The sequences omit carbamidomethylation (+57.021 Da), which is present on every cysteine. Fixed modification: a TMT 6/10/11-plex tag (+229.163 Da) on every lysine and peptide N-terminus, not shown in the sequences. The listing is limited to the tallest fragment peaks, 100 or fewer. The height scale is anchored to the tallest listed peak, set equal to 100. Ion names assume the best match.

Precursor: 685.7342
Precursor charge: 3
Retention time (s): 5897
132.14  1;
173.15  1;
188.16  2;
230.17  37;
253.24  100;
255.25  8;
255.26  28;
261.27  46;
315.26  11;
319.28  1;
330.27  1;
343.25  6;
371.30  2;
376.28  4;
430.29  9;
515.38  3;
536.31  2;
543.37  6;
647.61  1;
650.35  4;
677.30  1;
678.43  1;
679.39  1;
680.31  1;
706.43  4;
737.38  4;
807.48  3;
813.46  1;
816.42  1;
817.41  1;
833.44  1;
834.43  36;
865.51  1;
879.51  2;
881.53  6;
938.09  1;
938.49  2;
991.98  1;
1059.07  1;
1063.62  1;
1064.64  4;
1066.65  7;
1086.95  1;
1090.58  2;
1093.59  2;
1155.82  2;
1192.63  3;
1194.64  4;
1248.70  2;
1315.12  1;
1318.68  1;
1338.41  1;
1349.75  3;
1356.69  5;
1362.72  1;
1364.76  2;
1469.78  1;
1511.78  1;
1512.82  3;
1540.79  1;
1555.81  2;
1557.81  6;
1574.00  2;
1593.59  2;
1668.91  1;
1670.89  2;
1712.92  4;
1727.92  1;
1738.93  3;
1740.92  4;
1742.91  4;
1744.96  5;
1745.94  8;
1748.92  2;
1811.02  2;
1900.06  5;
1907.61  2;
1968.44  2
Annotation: 230.17 is cleaved tag | 315.26 is a1 | 343.25 is b1 | 376.28 is y1 | 430.29 is b2 | 515.38 is a3 | 536.31 is y2 | 543.37 is b3 | 650.35 is y3 | 678.43 is a4 | 706.43 is b4 | 737.38 is y4 | 807.48 is b5 | 813.46 is y10++ | 816.42 is y5-H2O | 817.41 is y5-NH3 | 834.43 is y5 | 1248.70 is y7 | 1349.75 is y8 | 1512.82 is y9 | 1712.92 is y11
Rank 1: ISIYTGKPSNCK
Confidence: confident, 99%
PTMs: only the fixed ones
Elemental formula: C83[13C]12H158N19[15N]3O25S
Calculated mass: 2054.1803 Da
Cleavages seen: 10 of 11
Protein's organism: Mytilus galloprovincialis
Precursor neutral mass: 2054.181 Da
Residues whose order the peaks leave open: G6-K7

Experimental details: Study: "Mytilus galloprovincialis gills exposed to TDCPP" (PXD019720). The sample derives from Mytilus galloprovincialis. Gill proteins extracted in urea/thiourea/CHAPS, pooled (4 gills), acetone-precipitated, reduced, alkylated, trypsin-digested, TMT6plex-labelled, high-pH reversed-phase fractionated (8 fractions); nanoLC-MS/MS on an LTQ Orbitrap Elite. Recorded for this sample: run type: fraction series; material: gills; mixed conditions: control, solvent control (acetone) and TDCPP 10 µg/L at 7 and 28 days; extract: high pH reversed-phase peptide fraction; fraction: fraction 8. enzyme=trypsin. Mass spectrometer: LTQ Orbitrap Elite.